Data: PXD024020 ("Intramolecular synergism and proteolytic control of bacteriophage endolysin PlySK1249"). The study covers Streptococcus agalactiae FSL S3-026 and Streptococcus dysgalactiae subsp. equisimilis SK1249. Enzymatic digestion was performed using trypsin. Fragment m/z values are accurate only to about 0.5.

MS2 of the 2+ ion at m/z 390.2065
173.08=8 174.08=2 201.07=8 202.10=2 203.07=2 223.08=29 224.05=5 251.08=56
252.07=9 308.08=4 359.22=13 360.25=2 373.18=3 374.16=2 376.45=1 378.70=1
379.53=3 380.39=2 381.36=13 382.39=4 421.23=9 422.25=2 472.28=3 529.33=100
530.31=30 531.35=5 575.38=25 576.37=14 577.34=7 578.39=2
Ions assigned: y2+ (203.07); y3+ (359.22); y4+ (472.28); y5+ (529.33); b2+ (251.08); b3+ (308.08); b4+ (421.23); b5+ (577.34); a2+ (223.08); prec-H2O++ (381.36); y3+ iso1 (360.25); b4+ iso1 (422.25); y5+ iso1 (530.31); b5+ iso1 (578.39)
Candidate: SYGIRPS
ID confidence: 95%
Share of listed intensity explained: 74%; Backbone bonds with an ion: 4 of 6; Species: Streptococcus agalactiae; Measured neutral mass: 778.398 Da; Peptide ends: one end was not made by the enzyme; Residues the ladder does not order: S1-Y2, P6-S7